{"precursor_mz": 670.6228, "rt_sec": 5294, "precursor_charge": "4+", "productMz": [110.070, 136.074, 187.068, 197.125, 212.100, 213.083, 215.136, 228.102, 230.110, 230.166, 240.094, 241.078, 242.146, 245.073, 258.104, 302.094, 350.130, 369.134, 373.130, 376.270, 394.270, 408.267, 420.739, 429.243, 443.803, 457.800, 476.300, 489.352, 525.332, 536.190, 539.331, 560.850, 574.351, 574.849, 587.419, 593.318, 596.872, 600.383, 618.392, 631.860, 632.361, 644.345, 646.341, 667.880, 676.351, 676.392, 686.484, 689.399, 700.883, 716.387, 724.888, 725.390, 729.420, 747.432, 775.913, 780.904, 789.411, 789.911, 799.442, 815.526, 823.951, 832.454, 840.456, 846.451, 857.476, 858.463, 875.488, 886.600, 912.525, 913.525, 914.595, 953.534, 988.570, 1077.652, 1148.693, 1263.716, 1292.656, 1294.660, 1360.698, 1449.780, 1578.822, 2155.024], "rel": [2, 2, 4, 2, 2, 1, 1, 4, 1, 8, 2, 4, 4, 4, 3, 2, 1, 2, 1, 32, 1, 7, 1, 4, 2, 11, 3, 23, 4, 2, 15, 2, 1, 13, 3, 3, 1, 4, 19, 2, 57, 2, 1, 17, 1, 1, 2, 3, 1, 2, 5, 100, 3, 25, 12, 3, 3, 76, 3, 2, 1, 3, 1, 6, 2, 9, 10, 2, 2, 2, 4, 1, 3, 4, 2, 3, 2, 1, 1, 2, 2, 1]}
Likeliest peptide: (+229.16)-K(+229.16)VEVYADADEILQEEIK(+229.16) (99%)
PTMs: a TMT 6/10/11-plex tag on the N-terminus, a TMT 6/10/11-plex tag on K1 and a TMT 6/10/11-plex tag on K17; Molecular formula: C112[13C]12H202N23[15N]3O38; Calculated mass: 2678.4987 Da; Matched intensity: 85%; Bond coverage: 16 of 16; From protein: E3 ubiquitin-protein ligase BRE1B (Rnf40, Q3U319); Position in protein: 924-940; Species: Mus musculus; Measured neutral mass: 2678.462 Da; Order taken from the database: none
Fragment matches:
136.074,Y immonium
187.068,AD internal
230.110,QE-CO internal
230.166,tag ion
240.094,QE-H2O internal
242.146,LQ internal
245.073,DE internal
258.104,QE internal
302.094,DAD internal
350.130,YAD internal
373.130,ADAD internal
376.270,y1
408.267,b3^2+
429.243,y5-H2O^2+
457.800,b4^2+
489.352,y2
539.331,b5^2+
574.849,b6^2+
587.419,b1
600.383,y3-H2O
618.392,y3
632.361,b7^2+
667.880,b8^2+
686.484,b2
716.387,b9-H2O^2+
725.390,b9^2+
729.420,y4-H2O
747.432,y4
780.904,b10-H2O^2+
789.911,b10^2+
815.526,b3
846.451,b11^2+
857.476,y5-H2O
858.463,y5-NH3
875.488,y5
886.600,a4
914.595,b4
988.570,y6
1077.652,b5
1148.693,b6
1263.716,b7
1449.780,b9
1578.822,b10

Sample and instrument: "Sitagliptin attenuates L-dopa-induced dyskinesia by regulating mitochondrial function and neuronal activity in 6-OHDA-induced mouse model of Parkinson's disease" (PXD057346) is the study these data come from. The sample comes from Mus musculus. Conditions of this sample: run type: fraction series; material: striatum; mixed conditions: vehicle + L-dopa and sitagliptin + L-dopa; fraction: fraction 11. Protease: trypsin. Acquisition: HCD on Orbitrap Exploris 240.